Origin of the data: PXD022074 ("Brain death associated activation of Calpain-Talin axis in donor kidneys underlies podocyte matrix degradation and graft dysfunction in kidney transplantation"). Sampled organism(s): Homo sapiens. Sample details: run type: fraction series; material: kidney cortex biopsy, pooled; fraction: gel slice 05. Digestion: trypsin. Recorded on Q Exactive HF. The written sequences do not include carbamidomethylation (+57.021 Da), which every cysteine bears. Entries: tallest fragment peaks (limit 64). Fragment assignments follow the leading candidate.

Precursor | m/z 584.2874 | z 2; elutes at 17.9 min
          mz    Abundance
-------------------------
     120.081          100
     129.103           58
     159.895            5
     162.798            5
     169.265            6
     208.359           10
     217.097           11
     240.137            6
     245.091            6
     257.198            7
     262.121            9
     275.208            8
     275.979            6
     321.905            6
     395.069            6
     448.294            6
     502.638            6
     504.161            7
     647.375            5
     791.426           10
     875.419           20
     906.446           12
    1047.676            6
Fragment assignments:
* 275.208 = y(2)
* 647.375 = y(5)
* 791.426 = y(7)
* 906.446 = y(8)
* 262.121 = b(2)
* 129.103 = y(1)-H2O
* 257.198 = y(2)-H2O
* 245.091 = b(2)-NH3
* 120.081 = immonium F
Possible identities: {"FNDGSDEKKK": "90%"}
Modified residues: none; Molecular formula: C49H78N14O19; Monoisotopic mass: 1166.5568 Da; Share of listed intensity explained: 67%; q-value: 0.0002; Protein's organism: Homo sapiens; Observed mass: 1166.560 Da